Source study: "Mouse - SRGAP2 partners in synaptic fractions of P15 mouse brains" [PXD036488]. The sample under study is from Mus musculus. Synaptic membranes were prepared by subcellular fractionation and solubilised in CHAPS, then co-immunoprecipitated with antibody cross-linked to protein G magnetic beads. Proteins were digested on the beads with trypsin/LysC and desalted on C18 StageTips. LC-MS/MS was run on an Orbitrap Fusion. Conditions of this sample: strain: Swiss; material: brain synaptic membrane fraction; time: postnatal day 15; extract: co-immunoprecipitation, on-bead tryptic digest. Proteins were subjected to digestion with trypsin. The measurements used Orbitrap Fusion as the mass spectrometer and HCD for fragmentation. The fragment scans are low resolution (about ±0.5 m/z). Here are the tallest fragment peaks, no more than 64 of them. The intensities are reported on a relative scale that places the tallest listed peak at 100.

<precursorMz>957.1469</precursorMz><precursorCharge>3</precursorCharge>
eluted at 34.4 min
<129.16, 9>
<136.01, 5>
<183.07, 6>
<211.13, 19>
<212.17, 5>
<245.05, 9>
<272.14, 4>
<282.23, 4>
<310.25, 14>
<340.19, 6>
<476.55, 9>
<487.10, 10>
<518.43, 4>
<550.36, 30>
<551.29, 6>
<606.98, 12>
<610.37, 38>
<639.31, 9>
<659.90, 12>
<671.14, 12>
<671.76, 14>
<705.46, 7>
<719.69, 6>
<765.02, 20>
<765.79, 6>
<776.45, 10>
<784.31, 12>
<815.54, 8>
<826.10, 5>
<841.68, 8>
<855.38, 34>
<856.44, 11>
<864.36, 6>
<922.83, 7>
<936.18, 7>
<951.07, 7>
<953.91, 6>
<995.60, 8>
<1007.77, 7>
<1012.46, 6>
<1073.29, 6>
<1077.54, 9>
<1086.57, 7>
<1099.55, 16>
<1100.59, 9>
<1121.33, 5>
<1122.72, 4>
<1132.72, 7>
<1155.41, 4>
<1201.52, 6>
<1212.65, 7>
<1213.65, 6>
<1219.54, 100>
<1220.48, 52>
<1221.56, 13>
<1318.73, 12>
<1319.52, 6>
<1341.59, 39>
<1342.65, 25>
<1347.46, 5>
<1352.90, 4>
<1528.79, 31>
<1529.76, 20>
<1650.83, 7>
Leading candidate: LAARQEDAPM[+15.9949]IEPLVPEETKQSSGEK, probability 0.90
PTMs: oxidation on M10
Formula: C121H201N33O45S
Monoisotopic mass: 2868.4175 Da
Precursor mass error: +0.5 ppm
Bonds covered: 10 of 25
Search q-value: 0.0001
Protein: Band 4.1-like protein 3 (Epb41l3, Q9WV92)
Residues: 605-630
Protein's organism: Mus musculus
Neutral mass: 2868.419 Da
Order taken from the database: L1-D7, P16-E18, T19-K26
Annotated peaks:
<129.16, 9> [?]
<136.01, 5> [?]
<183.07, 6> [?]
<211.13, 19> [?]
<212.17, 5> [?]
<245.05, 9> [?]
<272.14, 4> [?]
<282.23, 4> [?]
<310.25, 14> [?]
<340.19, 6> [?]
<476.55, 9> [b9 2+]
<487.10, 10> [?]
<518.43, 4> [?]
<550.36, 30> [b10 2+]
<551.29, 6> [?]
<606.98, 12> [b11 2+]
<610.37, 38> [y11 2+]
<639.31, 9> [?]
<659.90, 12> [y12 2+]
<671.14, 12> [?]
<671.76, 14> [b12 2+]
<705.46, 7> [?]
<719.69, 6> [b13 2+]
<765.02, 20> [y14 2+]
<765.79, 6> [?]
<776.45, 10> [b14 2+]
<784.31, 12> [b7]
<815.54, 8> [?]
<826.10, 5> [b15 2+]
<841.68, 8> [?]
<855.38, 34> [b8]
<856.44, 11> [b8 M+1]
<864.36, 6> [y8]
<922.83, 7> [?]
<936.18, 7> [?]
<951.07, 7> [?]
<953.91, 6> [?]
<995.60, 8> [?]
<1007.77, 7> [?]
<1012.46, 6> [?]
<1073.29, 6> [?]
<1077.54, 9> [?]
<1086.57, 7> [?]
<1099.55, 16> [b10]
<1100.59, 9> [b10 M+1]
<1121.33, 5> [?]
<1122.72, 4> [?]
<1132.72, 7> [?]
<1155.41, 4> [?]
<1201.52, 6> [y11-H2O]
<1212.65, 7> [b11]
<1213.65, 6> [b11 M+1]
<1219.54, 100> [y11]
<1220.48, 52> [y11 M+1]
<1221.56, 13> [?]
<1318.73, 12> [y12]
<1319.52, 6> [?]
<1341.59, 39> [b12]
<1342.65, 25> [b12 M+1]
<1347.46, 5> [?]
<1352.90, 4> [?]
<1528.79, 31> [y14]
<1529.76, 20> [y14 M+1]
<1650.83, 7> [b15]